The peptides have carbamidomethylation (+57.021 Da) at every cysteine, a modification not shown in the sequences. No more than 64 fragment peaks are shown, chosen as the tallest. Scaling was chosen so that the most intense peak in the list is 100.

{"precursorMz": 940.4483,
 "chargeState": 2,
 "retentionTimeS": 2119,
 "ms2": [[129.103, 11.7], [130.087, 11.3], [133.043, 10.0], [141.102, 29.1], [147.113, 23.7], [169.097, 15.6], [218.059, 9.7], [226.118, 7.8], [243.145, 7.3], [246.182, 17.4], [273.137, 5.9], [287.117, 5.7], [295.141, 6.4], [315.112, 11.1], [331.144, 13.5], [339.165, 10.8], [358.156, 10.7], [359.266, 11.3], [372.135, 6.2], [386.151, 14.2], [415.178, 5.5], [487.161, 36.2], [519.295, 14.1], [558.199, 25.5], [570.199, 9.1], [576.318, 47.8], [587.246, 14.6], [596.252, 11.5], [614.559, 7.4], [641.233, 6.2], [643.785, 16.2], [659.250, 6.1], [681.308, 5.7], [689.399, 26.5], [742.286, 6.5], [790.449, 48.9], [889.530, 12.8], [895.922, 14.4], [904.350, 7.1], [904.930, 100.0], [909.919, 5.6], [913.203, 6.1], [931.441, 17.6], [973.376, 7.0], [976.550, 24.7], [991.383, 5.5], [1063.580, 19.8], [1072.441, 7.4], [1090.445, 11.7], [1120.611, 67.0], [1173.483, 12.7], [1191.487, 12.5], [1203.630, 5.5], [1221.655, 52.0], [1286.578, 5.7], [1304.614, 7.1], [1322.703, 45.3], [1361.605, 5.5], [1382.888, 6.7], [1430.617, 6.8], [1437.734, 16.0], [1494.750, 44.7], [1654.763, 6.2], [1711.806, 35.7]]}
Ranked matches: {"APGCGDTTGSSVTLGCLVK": 0.99}
Modified residues: only the fixed ones | Chemical formula: C76H130N22O29S2 | Theoretical neutral mass: 1878.8815 Da | Precursor mass error: +0.3 ppm | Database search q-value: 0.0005 | Precursor neutral mass: 1878.882 Da | Termini: one end was not made by the enzyme | Order taken from the database: none
Interpreted peaks: 129.103: y1-H2O+, 130.087: y1-NH3+, 133.043: imm(C(cam)), 141.102: a2+, 147.113: y1+, 169.097: b2+, 218.059: internal GC, 226.118: b3+, 246.182: y2+, 315.112: internal PGC, 331.144: internal LGC, 358.156: a4+, 359.266: y3+, 372.135: internal PGCG, 386.151: b4+, 487.161: internal PGCGD, 519.295: y4+, 558.199: b6+, 576.318: y5+, 641.233: b7-H2O+, 659.250: b7+, 689.399: y6+, 742.286: b8-H2O+, 790.449: y7+, 889.530: y8+, 895.922: y18-H2O++, 904.350: b10+, 904.930: y18++, 931.441: p-H2O++, 973.376: b11-H2O+, 976.550: y9+, 991.383: b11+, 1063.580: y10+, 1072.441: b12-H2O+, 1090.445: b12+, 1120.611: y11+, 1173.483: b13-H2O+, 1191.487: b13+, 1203.630: y12-H2O+, 1221.655: y12+, 1286.578: b14-H2O+, 1322.703: y13+, 1361.605: b15+, 1437.734: y14+, 1494.750: y15+, 1654.763: y16+, 1711.806: y17+

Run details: This one is from Saccharomyces cerevisiae. Recorded for this sample: material: affinity-purified protein complexes from cell lysate; medium: YPD rich medium; time: grown to OD600 1.0; extract: anti-FLAG or IgG bead affinity purification, on-bead trypsin digest. Protease: trypsin. The instrument was Q Exactive HF, and the fragmentation method was HCD.